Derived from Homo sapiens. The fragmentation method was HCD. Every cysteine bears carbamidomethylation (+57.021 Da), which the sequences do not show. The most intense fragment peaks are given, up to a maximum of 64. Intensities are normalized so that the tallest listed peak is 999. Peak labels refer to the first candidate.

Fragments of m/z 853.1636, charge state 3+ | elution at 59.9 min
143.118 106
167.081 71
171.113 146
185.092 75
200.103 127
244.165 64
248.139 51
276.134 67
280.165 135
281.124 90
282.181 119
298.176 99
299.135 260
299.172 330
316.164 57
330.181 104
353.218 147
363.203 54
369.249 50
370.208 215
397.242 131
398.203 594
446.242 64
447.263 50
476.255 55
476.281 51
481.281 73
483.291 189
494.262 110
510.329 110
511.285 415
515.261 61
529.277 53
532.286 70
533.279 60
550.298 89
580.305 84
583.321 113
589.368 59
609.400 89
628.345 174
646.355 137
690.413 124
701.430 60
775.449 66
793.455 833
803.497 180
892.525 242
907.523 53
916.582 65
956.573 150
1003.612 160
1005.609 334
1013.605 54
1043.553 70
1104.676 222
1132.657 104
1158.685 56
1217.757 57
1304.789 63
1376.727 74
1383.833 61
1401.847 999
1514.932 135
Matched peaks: y(2) = 244.17 | y(5) = 583.32 | y(7) = 793.46 | y(8) = 892.53 | y(9) = 1005.61 | y(10) = 1104.68 | y(11) = 1217.76 | y(12) = 1304.79 | y(13) = 1401.85 | y(13)(2+) = 701.43 | y(14) = 1514.93 | y(18)(2+) = 956.57 | b(2) = 171.11 | b(3) = 299.17 | b(4) = 446.24 | b(5) = 533.28 | b(6) = 646.36 | b(10) = 1043.55 | y(7)-H2O = 775.45 | y(13)-H2O = 1383.83 | b(5)-H2O = 515.26 | b(6)-H2O = 628.35 | a(2) = 143.12 | internal PS-H2O = 167.08 | internal PS = 185.09 | internal AQ = 200.10 | internal QF-CO = 248.14 | internal QF = 276.13 | internal SLP-H2O = 280.17 | internal PSN-H2O = 281.12 | internal SLP = 298.18 | internal PSN = 299.14 | internal VLPS = 397.24 | internal PSNV = 398.20 | internal PSLVL = 510.33 | internal PSNVL = 511.29 | internal PLHTT = 550.30 | internal PSLVLV = 609.40
Candidate: VAQFSLPSNVLPSLVLVPLHTTPK [almost certain]
Elemental formula: C120H197N29O32
Intensity explained: 74%
Residues the ladder does not order: V1-A2, P7-V10, P18-L19, H20-T22, P23-K24